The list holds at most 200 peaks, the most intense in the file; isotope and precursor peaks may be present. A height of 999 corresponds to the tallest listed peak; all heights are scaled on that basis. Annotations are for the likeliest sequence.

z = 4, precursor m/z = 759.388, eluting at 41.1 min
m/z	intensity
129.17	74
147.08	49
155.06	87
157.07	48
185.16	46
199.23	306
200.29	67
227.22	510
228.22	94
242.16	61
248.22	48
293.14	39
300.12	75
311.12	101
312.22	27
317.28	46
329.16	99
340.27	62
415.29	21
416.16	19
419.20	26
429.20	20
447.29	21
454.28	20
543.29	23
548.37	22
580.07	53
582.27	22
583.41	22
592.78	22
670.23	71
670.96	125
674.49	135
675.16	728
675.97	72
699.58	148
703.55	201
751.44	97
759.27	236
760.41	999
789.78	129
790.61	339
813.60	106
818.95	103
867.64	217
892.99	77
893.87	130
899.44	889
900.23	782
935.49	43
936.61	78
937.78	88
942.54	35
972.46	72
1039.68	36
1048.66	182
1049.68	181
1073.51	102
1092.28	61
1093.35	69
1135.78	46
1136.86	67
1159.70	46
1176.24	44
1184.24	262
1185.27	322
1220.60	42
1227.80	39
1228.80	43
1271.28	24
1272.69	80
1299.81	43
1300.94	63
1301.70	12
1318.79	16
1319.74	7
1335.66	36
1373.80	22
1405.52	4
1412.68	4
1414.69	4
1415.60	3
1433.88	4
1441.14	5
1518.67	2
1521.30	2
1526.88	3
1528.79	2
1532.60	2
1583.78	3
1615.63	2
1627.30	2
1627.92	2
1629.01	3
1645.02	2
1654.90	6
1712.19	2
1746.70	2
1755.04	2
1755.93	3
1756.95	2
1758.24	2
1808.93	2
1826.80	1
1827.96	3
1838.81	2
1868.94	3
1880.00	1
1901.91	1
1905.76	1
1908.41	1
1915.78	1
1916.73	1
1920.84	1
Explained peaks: y1 147.08 | y3 317.28 | y4 454.28 | y15++ 813.60 | y17++ 935.49 | y19++ 1048.66 | y19+++ 699.58 | y20++ 1092.28 | y21++ 1135.78 | y22++ 1184.24 | y22+++ 789.78 | y23++ 1227.80 | y24++ 1271.28 | y25++ 1299.81 | y26+++ 899.44 | b2 227.22 | b3 340.27 | y1-H2O 129.17 | y2-H2O 242.16 | y3-NH3 300.12 | b4-H2O 419.20 | b17-H2O++ 867.64 | a2 199.23 | b16++ or y23+++ 818.95
Sequences that fit:
#1 LLLPGSSPSSPEDEVKDREGEVTASHGLK (confidence 99%)
Molecular formula: C129H212N36O48
Calculated mass: 3033.5255 Da
Matched intensity: 35%
Backbone bonds with an ion: 14 of 28
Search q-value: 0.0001
Protein: Protein furry homolog (Fry, E9Q8I9)
Location: 1374-1402
Order not shown by the fragments: P11-E12, D13-E14, V15-S25, G27-L28

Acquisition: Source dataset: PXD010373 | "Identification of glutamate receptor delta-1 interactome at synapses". The sample under study is from Mus musculus. Sample details: strain: Swiss; material: brain synaptic membrane fraction; time: postnatal day 15; extract: immunoprecipitation, on-bead tryptic digest. enzyme=trypsin. Fragment spectra were generated by HCD and measured on Orbitrap Fusion Lumos. MS2 resolution: low (0.5 m/z tolerance).